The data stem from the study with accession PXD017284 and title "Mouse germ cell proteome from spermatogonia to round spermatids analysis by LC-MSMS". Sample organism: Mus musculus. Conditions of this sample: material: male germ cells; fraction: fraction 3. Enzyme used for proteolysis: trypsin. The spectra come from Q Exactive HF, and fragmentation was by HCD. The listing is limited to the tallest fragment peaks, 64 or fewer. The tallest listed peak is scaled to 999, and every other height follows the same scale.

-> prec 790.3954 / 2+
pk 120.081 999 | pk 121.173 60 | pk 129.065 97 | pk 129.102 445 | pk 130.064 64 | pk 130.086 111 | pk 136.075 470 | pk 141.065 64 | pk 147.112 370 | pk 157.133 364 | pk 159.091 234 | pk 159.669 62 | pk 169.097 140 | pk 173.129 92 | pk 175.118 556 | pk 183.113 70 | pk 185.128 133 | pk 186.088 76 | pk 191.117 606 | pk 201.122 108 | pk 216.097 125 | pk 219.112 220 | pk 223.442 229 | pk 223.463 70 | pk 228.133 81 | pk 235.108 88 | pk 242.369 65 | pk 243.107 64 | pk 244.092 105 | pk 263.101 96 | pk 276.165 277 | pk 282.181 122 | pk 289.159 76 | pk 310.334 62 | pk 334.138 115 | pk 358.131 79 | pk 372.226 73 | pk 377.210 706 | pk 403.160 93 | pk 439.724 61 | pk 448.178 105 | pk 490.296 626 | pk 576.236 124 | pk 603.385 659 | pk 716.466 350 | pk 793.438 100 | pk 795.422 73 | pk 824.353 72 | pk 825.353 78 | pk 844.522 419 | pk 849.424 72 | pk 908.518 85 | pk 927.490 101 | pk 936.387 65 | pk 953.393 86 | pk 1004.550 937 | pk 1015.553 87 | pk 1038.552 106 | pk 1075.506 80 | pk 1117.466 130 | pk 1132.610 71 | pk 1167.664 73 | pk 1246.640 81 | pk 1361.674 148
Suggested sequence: AFDNQC[+57.0215]QILLTTR [firm, 99%]
Formula: C67H110N20O22S; Error: -3.9 ppm; Intensity explained: 57%; Backbone bonds with an ion: 11 of 12; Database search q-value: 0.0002; From protein: Apoptotic protease-activating factor 1 (Apaf1, O88879); Residues: 253-265; Organism: Mus musculus
Peaks accounted for:
y1: 175.118
y2: 276.165
y3: 377.210
y4: 490.296
y5: 603.385
y6: 716.466
y7: 844.522
y8: 1004.550
y9: 1132.610
y10: 1246.640
y11: 1361.674
b2: 219.112
b3: 334.138
b4: 448.178
b5: 576.236
a2: 191.117
internal FD-CO: 235.108
internal NQ: 243.107
internal FD: 263.101
imm. F: 120.081